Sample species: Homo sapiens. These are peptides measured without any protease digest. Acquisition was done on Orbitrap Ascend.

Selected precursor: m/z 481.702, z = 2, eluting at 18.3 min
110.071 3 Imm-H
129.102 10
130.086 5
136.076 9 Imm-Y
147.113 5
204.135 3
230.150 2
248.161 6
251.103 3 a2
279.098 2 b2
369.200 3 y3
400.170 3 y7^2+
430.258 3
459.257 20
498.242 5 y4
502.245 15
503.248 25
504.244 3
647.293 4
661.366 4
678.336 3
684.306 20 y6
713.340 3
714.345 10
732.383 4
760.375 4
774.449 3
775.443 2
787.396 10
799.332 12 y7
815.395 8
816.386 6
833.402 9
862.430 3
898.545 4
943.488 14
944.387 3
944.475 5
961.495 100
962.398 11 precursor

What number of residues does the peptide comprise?
8 amino acid residues.

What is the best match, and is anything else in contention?
* YDGEEHGR	0.98